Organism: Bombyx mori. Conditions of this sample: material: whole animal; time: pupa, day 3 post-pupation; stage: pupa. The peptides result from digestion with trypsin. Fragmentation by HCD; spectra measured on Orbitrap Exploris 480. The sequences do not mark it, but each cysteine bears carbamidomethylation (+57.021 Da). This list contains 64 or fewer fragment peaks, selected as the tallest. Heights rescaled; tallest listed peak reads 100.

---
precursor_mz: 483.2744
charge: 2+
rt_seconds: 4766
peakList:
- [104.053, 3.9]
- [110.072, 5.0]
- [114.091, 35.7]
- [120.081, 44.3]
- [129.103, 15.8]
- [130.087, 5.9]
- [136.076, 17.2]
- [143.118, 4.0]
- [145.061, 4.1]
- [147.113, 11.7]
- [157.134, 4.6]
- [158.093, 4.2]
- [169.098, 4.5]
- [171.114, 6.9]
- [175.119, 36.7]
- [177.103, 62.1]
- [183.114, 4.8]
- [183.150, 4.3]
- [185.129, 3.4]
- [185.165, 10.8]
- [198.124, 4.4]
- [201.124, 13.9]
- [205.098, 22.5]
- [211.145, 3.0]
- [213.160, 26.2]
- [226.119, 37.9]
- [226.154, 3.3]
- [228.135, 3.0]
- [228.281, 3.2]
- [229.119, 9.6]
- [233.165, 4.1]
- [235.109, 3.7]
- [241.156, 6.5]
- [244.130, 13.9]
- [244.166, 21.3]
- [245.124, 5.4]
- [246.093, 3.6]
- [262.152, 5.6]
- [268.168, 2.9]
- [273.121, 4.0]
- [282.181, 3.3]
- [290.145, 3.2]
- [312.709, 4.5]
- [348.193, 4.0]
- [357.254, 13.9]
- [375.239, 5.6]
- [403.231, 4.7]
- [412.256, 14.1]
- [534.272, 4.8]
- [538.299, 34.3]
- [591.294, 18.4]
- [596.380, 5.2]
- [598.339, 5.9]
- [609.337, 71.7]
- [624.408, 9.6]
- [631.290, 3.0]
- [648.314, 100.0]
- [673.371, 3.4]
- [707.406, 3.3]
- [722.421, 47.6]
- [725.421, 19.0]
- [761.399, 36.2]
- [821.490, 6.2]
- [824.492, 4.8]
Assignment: GSVLAYLSR (very high)
Mods: none
Molecular formula: C43H72N12O13
Share of listed intensity explained: 32%
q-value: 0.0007
Precursor neutral mass: 964.534 Da
Peak assignments: 609.337 y5+ | 722.421 y6+ | 226.119 b3-H2O+ | 175.119 y1+ | 538.299 y4+ | 136.076 immonium Y | 244.130 b3+ | 821.490 y7+ | 375.239 y3+ | 262.152 y2+ | 245.124 y2-NH3+ | 158.093 y1-NH3+ | 145.061 b2+ | 348.193 internal-LAY